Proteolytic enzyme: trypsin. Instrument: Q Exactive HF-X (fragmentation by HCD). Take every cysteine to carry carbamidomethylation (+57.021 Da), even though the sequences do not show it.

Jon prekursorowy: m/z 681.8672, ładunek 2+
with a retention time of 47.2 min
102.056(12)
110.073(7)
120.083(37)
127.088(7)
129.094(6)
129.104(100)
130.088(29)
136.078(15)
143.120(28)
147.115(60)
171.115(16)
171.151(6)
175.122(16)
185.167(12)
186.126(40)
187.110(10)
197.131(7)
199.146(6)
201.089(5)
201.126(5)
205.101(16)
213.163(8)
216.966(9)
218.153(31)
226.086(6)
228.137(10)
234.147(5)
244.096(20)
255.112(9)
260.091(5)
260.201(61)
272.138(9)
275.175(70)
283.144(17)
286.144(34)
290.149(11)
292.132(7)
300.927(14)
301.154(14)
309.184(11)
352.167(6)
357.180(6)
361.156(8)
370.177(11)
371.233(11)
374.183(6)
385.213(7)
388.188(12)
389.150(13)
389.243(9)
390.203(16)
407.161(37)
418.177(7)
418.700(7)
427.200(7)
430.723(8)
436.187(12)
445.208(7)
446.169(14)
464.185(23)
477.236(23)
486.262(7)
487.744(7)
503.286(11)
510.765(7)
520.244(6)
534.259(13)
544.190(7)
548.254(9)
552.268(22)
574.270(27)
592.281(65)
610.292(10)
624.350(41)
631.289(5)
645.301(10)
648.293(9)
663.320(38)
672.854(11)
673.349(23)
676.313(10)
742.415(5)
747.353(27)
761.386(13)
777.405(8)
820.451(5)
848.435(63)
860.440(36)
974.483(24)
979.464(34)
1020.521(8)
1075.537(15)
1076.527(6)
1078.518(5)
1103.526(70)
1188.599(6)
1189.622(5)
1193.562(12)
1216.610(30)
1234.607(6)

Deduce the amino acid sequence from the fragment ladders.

Precursor neutral mass is 1361.720 Da (m/z 681.8672, charge state 2+).

y ladder, read from the C-terminal end, beginning with water plus a proton (19.018):
y1 147.115: +128.097 = K
y2 260.201: +113.086 = L/I
y3 389.243: +129.042 = E
y4 503.286: +114.043 = N
From the final y ion to the whole peptide (MH+): 859.44 = a gap of unknown composition

b ladder as read from the N-terminus, with a proton (1.007) as the base:
b2 272.138: +271.131 = a gap, perhaps D + R
b4 548.254: +276.116 = a gap, perhaps E + F
b5 676.313: +128.059 = Q
b6 747.353: +71.040 = A
b7 860.440: +113.087 = L/I
b8 974.483: +114.043 = N
b9 1103.526: +129.043 = E
b10 1216.610: +113.084 = L/I
From the last b ion to the whole peptide (MH+, less water): 128.11 = K

Partial sequence: (271.131 Da)(276.116 Da)QALNELK. Read L as L or I.

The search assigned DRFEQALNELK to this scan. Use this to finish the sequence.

DR weighs 271.128, for the gap of 271.131.
FE weighs 276.111, for the gap of 276.116.
The peptide's calculated mass is 1361.694 Da.

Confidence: 0.99
Fragment ions: y1 147.12; y2 260.20; y3 389.24; y4 503.29; y10++ 624.35; b2 272.14; b4 548.25; b5 676.31; b6 747.35; b6++ 374.18; b7 860.44; b7++ 430.72; b8 974.48; b8++ 487.74; b9 1103.53; b9++ 552.27; b10 1216.61; y1-H2O 129.10; y1-NH3 130.09; y3-H2O 371.23; y4-NH3 486.26; b2-NH3 255.11; a9 1075.54; prec-H2O++ 672.85; prec-NH3++ 673.35; int LNE 357.18; imm(E) 102.06; imm(F) 120.08
Another precursor seems to contribute: GIDVMSLQTEDR (2+, m/z 682.34): b2 171.12; y1 175.12; b3 286.14; y2 290.15; b4 385.21; y4 520.24; y6 761.39; y8 979.46; y10 1193.56